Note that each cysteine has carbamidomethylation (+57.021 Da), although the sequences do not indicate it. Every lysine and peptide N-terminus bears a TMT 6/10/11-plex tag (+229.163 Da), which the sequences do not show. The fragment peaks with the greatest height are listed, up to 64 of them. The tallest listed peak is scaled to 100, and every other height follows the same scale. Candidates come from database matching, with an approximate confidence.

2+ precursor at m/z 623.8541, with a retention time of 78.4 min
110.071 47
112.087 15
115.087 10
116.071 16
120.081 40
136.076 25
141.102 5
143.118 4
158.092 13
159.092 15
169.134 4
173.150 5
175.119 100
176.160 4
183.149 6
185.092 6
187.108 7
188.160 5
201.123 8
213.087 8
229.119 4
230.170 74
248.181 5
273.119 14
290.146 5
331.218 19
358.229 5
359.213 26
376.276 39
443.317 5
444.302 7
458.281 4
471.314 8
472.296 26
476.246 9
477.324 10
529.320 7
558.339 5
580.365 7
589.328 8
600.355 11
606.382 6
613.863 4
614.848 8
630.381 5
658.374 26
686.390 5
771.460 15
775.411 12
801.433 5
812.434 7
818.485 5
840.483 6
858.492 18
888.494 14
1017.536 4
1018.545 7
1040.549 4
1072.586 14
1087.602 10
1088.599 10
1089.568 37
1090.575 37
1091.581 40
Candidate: ELWLSVDR
Match confidence: 99%
Modified residues: only the fixed ones
Chemical formula: C54[13C]4H92N13[15N]O16
Calculated monoisotopic mass: 1245.6920 Da
Mass error: +1.3 ppm
Matched intensity: 48%
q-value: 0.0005
Protein: GUN4-like domain-containing protein (Synpcc7942_1883, Q31M06)
Protein positions: 171-178
Taxon: Synechococcus elongatus
Precursor neutral mass: 1245.694 Da
Residues the ladder does not order: none
Peaks accounted for:
175.119  y_1
230.170  whole tag
658.374  b_3
472.296  b_2
359.213  b_1
331.218  a_1
858.492  b_5
159.092  imm. W
112.087  imm. R-NH3
771.460  b_4
888.494  y_7
273.119  y_2-NH3
1072.586  b_7
158.092  y_1-NH3
775.411  y_6
476.246  y_4
589.328  y_5
614.848  precursor-H2O++
444.302  a_2
840.483  b_5-H2O
630.381  a_3
290.146  y_2

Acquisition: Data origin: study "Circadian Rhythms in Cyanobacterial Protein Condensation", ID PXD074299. Taxon: Synechococcus elongatus PCC 7942 = FACHB-805. The proteins were cleaved with trypsin. Instrument = Orbitrap Fusion Lumos; fragmentation = HCD.